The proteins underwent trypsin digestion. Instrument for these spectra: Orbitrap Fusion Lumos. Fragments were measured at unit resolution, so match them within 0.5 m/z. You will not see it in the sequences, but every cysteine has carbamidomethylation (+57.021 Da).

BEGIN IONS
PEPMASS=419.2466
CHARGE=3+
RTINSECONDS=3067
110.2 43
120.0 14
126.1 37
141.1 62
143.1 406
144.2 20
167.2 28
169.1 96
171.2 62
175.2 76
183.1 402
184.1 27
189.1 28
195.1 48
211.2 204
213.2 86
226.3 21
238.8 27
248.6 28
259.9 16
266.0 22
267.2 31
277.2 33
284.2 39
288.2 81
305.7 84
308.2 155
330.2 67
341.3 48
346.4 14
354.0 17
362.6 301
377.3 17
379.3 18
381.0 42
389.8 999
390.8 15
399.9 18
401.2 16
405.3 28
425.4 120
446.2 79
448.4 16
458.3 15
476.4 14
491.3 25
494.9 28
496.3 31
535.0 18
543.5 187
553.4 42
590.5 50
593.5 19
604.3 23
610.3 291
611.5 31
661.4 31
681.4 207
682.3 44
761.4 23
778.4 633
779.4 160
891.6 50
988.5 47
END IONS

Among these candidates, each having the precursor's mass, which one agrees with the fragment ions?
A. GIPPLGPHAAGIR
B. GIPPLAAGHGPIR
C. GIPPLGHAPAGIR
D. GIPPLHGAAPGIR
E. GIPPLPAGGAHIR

E, which is GIPPLPAGGAHIR.

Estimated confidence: firm, 99%
Peak annotations: Imm-H (110.2) | a2 (143.1) | b2 (171.2) | y1 (175.2) | b4++ (183.1) | y3++ (213.2) | y5++ (277.2) | y2 (288.2) | y6++ (305.7) | y7++ (341.3) | y11+++ (362.6) | y8++ (389.8) | y3 (425.4) | y9++ (446.2) | y10++ (494.9) | y4 (496.3) | y11++ (543.5) | y5 (553.4) | y6 (610.3) | y6 13C (611.5) | y7 (681.4) | y7 13C (682.3) | y8 (778.4) | y8 13C (779.4) | y9 (891.6) | y10 (988.5)